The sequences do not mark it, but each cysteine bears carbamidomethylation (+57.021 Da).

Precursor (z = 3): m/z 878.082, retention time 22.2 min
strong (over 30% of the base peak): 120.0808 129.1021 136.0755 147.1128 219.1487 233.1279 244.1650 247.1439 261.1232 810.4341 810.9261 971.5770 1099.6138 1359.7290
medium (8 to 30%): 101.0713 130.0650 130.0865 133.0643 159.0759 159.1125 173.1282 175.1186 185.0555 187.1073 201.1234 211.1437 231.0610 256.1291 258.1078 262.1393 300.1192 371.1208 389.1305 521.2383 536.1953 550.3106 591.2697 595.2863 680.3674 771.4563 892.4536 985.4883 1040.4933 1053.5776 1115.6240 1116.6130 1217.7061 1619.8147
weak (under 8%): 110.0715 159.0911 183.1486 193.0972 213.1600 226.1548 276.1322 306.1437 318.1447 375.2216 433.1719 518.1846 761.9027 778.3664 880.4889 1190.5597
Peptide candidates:
1. N[+0.9840]DTGFQEGYPYPYPHTLYLLDK (confidence 90%)
Modifications: deamidation on N1 | Monoisotopic mass: 2631.2169 Da | Share of listed intensity explained: 42% | Taxon: Homo sapiens | Observed mass: 2631.224 Da | Residues whose order the peaks leave open: N1-D2, T3-G4, Q6-Y9, P12-Y13, P14-L19
Assigned peaks:
| m/z | ion |
|---|---|
| 101.0713 | imm. Q |
| 110.0715 | imm. H |
| 120.0808 | imm. F |
| 129.1021 | y1-H2O |
| 130.0865 | y1-NH3 |
| 136.0755 | imm. Y |
| 147.1128 | y1 |
| 231.0610 | b2 |
| 262.1393 | y2 |
| 306.1437 | internal TGF |
| 318.1447 | internal GYP |
| 371.1208 | b4-H2O |
| 375.2216 | y3 |
| 389.1305 | b4 |
| 518.1846 | b5-H2O |
| 521.2383 | internal YPYP |
| 536.1953 | b5 |
| 550.3106 | y9^2+ |
| 680.3674 | y11^2+ |
| 761.9027 | y12^2+ |
| 810.4341 | y13^2+ |
| 1099.6138 | y9 |
| 1359.7290 | y11 |

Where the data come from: Sample source (organism): Homo sapiens. The study asks how cell context and receptor type shape phosphorylation dynamics of the MEK/ERK module after hepatocyte growth factor or interleukin-6 stimulation. Primary hepatocytes are compared with the HaCaT cell line, combining quantitative mass spectrometry of ERK phospho-forms with dynamic modelling. The approach is also applied to human hepatocellular carcinoma samples. Enzymatic digestion was performed using trypsin. Fragmentation used: HCD.